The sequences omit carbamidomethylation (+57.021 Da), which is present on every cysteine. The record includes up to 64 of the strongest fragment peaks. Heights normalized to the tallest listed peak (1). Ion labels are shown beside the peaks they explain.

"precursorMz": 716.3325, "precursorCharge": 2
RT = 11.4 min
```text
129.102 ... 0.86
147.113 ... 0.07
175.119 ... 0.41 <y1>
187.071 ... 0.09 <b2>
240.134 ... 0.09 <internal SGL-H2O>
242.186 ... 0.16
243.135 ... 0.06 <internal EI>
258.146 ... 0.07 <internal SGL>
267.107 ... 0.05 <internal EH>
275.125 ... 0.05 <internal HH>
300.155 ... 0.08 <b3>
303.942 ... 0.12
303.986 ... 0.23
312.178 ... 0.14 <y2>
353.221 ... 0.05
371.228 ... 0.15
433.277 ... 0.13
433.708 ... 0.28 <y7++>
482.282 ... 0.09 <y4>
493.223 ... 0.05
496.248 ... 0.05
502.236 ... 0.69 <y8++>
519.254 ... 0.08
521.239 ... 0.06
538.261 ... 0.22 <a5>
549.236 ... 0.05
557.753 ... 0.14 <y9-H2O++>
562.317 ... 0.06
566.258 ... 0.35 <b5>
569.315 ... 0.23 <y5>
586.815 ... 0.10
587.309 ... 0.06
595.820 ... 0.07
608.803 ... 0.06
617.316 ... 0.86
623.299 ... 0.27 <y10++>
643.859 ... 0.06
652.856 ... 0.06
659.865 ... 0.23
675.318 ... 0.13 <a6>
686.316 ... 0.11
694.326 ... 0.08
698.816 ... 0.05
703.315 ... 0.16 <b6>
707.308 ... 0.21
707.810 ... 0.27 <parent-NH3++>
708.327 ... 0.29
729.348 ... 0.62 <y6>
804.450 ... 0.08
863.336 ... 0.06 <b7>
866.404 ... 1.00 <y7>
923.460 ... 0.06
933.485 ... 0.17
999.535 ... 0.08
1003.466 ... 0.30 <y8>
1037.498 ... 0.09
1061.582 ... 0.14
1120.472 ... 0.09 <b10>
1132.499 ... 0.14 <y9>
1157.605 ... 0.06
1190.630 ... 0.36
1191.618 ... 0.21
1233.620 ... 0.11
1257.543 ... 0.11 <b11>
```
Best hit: GEIEHHCSGLHR
Assignment confidence: confident, 99%
Modified residues: only the fixed ones; Molecular formula: C58H90N22O19S; Share of listed intensity explained: 52%; From protein: Golgi apparatus protein 1 (GLG1, Q92896); Species: Homo sapiens; Precursor neutral mass: 1430.650 Da

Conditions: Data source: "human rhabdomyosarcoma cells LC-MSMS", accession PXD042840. The biological material was derived from Homo sapiens. Conditions of this sample: strain: RD cell line; EV-A71 strain H; material: cells; medium: DMEM with 2% FBS; treatment: EV-A71 infection + Pien Tze Huang; dose: 20 µg/mL Pien Tze Huang; MOI 0.01; time: 24 h. Proteolysis was carried out with trypsin. Fragmentation: HCD; instrument: Q Exactive HF.